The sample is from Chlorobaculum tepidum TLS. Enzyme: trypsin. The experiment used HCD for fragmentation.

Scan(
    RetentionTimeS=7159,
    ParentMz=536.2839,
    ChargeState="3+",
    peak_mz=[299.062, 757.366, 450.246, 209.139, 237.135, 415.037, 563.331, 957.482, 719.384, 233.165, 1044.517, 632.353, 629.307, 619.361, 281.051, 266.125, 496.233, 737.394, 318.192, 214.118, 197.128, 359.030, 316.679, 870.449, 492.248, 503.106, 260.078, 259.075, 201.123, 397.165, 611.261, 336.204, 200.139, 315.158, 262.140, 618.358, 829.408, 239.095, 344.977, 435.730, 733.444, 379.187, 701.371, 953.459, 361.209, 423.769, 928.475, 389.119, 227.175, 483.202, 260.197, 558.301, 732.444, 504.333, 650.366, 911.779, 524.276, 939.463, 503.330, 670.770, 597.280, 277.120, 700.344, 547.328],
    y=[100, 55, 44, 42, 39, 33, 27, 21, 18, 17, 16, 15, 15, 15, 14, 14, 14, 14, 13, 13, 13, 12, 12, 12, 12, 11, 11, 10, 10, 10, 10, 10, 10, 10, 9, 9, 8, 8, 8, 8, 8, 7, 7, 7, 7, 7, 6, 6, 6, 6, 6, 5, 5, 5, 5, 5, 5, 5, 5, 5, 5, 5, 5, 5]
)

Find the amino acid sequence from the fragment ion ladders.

The precursor appears at m/z 536.2839 with charge 3+; its neutral mass is 1605.830 Da.

y ions: C-terminus first, starting mass water plus a proton (19.018):
y2 262.140: +243.122 = possibly D + K, or R + S
y3 361.209: +99.069 = V
y4 492.248: +131.039 = M
y5 629.307: +137.059 = H
y6 700.344: +71.037 = A
y7 757.366: +57.022 = G
y8 870.449: +113.083 = L/I
y9 957.482: +87.033 = S
y10 1044.517: +87.035 = S
What is left from the last y ion to MH+: 562.32 = an unresolved gap

With a proton (1.007) as the starting point, the b ladder from the N-terminus reads:
b2 237.135: +236.128 = possibly H + V
b3 336.204: +99.069 = V
b4 450.246: +114.042 = N
b5 563.331: +113.085 = L/I
b6 650.366: +87.035 = S
b7 737.394: +87.028 = S

These singly charged ions give only part of the sequence: (236.128 Da)VNLSSLGAHMV(243.122 Da). Leu and Ile weigh the same, so both are written L.

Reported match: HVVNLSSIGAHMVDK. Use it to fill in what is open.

236.128 = HV (calculated 236.127)
243.122 = DK (calculated 243.122)
The peptide's calculated mass is 1605.830 Da.

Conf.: 99%
Ion assignments:
mz,ion
262.140,y2
361.209,y3
492.248,y4
629.307,y5
315.158,y5²⁺
700.344,y6
757.366,y7
379.187,y7²⁺
870.449,y8
435.730,y8²⁺
957.482,y9
1044.517,y10
237.135,b2
336.204,b3
450.246,b4
563.331,b5
650.366,b6
737.394,b7
558.301,b11²⁺
318.192,b3-H2O
632.353,b6-H2O
316.679,b6-H2O²⁺
719.384,b7-H2O
209.139,a2
201.123,internal LS
214.118,internal VN
266.125,internal GAH
397.165,internal GAHM
483.202,internal HMVD